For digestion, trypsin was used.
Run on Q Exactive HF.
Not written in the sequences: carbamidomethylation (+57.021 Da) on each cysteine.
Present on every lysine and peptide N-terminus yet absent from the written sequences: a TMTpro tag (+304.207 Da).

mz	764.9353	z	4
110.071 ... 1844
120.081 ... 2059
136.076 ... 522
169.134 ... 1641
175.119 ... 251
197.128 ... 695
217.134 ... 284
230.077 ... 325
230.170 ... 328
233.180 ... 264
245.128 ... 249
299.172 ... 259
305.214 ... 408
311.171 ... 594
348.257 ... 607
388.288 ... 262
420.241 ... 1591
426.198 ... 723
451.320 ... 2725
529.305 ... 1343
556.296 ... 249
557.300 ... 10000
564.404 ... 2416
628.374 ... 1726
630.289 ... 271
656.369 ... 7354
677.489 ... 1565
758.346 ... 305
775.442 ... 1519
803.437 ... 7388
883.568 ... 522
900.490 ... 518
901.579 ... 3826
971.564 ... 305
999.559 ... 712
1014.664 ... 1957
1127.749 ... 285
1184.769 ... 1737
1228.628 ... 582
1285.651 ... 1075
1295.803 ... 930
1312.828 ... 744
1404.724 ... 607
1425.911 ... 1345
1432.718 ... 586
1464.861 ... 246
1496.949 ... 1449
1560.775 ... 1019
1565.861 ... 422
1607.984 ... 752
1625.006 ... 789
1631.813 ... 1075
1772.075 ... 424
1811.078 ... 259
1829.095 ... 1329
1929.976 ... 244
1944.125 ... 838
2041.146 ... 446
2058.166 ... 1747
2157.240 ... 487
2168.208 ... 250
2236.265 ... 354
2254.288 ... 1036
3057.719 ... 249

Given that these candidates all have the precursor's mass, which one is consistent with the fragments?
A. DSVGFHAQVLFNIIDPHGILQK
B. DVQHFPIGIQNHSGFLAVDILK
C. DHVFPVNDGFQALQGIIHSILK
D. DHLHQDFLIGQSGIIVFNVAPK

Result: C, DHVFPVNDGFQALQGIIHSILK. Per candidate, the matched b and y ions number 2 for A, 5 for B, 29 for C and 3 for D.

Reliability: 99%
Matched peaks: y1 451.320 | y2 564.404 | y3 677.489 | y5 901.579 | y6 1014.664 | y7 1127.749 | y8 1184.769 | y9 1312.828 | y10 1425.911 | y11 1496.949 | y12 1625.006 | y13 1772.075 | y14 1829.095 | y15 1944.125 | y16 2058.166 | y17 2157.240 | y18 2254.288 | b1 420.241 | b2 557.300 | b3 656.369 | b4 803.437 | b5 900.490 | b6 999.559 | b8 1228.628 | b9 1285.651 | b10 1432.718 | b11 1560.775 | b12 1631.813 | b15 1929.976 | y5-H2O 883.568 | y9-NH3 1295.803 | y12-NH3 1607.984 | y14-H2O 1811.078 | y16-NH3 2041.146 | y18-H2O 2236.265 | a2 529.305 | a3 628.374 | a4 775.442 | a6 971.564 | a10 1404.724 | PV-CO internal 169.134 | PV internal 197.128 | FP-CO internal 217.134 | ND internal 230.077 | FP internal 245.128 | LQG internal 299.172 | PVN internal 311.171 | PVND internal 426.198 | PVNDGF internal 630.289 | imm. H 110.071 | imm. F 120.081 | cleaved tag 305.214